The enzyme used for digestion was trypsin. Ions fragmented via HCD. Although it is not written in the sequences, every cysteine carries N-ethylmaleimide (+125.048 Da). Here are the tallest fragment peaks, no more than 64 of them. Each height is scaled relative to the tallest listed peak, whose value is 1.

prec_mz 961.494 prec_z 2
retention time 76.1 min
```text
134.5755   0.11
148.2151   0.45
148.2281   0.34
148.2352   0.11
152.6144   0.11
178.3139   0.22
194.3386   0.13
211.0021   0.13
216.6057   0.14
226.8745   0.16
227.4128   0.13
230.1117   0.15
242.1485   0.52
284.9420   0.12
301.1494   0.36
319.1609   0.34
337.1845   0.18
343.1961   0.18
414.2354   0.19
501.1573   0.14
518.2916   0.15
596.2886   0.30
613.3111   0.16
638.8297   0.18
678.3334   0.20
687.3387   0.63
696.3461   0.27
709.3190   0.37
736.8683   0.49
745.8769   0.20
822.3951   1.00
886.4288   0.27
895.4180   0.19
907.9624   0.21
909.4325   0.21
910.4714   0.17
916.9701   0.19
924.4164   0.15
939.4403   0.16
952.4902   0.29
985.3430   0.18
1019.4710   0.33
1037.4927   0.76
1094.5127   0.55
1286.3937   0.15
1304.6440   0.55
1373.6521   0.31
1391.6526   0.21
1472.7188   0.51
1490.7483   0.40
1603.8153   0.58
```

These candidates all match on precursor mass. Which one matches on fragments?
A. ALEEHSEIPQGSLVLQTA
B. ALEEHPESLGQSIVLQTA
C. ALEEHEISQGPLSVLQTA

Best fit: C
The b and y ions that match come to 9 for A, 8 for B and 13 for C.

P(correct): 99%
Fragment annotation:
- b7, 822.3951
- b9, 1037.4927
- b13-H2O++, 687.3387
- b15, 1603.8153
- b10, 1094.5127
- b12, 1304.6440
- int. LQ, 242.1485
- b14-H2O, 1472.7188
- b14-H2O++, 736.8683
- b14, 1490.7483
- b6, 709.3190
- y3-H2O, 301.1494
- y3, 319.1609
- b9-H2O, 1019.4710
- b13-H2O, 1373.6521
- b11++, 596.2886
- precursor-H2O++, 952.4902
- b13++, 696.3461
- b17-H2O++, 907.9624
- b8, 909.4325
- b14++, 745.8769
- y4-H2O, 414.2354
- b17++, 916.9701
- int. LQT, 343.1961
- int. QT, 230.1117